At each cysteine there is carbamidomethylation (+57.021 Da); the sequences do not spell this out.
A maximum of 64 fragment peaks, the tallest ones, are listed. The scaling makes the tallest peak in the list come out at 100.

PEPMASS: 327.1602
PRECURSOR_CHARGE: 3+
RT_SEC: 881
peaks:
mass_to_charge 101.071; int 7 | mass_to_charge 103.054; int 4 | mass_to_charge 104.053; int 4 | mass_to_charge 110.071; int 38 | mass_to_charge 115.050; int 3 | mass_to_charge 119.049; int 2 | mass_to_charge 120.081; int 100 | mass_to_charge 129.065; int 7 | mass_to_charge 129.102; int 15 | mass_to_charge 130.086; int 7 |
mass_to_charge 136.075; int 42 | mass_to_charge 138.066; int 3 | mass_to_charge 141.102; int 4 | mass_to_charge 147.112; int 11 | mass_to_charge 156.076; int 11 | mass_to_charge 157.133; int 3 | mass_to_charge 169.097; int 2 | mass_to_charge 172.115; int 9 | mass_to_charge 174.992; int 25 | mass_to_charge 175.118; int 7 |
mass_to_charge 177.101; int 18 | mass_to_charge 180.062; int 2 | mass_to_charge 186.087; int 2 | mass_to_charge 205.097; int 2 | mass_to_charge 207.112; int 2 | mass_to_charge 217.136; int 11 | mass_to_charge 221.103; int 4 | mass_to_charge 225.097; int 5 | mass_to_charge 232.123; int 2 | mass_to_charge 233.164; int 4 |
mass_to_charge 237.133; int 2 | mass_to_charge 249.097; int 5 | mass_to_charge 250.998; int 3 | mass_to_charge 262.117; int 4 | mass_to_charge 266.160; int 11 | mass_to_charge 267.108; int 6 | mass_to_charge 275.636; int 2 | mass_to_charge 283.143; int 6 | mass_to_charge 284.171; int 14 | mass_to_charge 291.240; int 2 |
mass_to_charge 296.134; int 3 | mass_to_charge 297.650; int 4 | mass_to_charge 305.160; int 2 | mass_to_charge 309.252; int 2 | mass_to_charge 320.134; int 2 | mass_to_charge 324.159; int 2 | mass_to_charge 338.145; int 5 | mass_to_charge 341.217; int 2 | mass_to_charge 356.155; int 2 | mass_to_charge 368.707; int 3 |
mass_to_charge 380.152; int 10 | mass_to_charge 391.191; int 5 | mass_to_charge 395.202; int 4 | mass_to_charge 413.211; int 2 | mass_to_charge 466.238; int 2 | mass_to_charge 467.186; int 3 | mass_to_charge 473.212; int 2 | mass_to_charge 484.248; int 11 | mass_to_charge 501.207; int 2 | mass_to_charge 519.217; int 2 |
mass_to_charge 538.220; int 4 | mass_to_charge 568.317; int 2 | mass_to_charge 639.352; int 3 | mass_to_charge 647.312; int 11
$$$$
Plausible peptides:
  AGGFYAEHK	0.99
Mods: none
Molecular formula: C45H62N12O13
Error: +2.9 ppm
Matched intensity: 67%
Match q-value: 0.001
Precursor neutral mass: 978.459 Da
Residues whose order the peaks leave open: A1-G2
What each peak is: 101.071 = a2, 110.071 = immonium H, 115.050 = int GG, 120.081 = immonium F, 129.065 = b2, 129.102 = y1-H2O, 130.086 = y1-NH3, 136.075 = immonium Y, 147.112 = y1, 177.101 = int GF-CO, 186.087 = b3, 205.097 = int GF, 207.112 = y3 2+, 249.097 = int EH-H2O, 262.117 = int GGF, 266.160 = y2-H2O, 267.108 = int EH, 284.171 = y2, 320.134 = int AEH-H2O, 324.159 = y5 2+, 338.145 = int AEH, 395.202 = y3-H2O, 413.211 = y3, 466.238 = y4-H2O, 484.248 = y4, 501.207 = int YAEH, 647.312 = y5

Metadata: Protease for the digest: trypsin. Mass spectrometer Q Exactive, fragmentation HCD.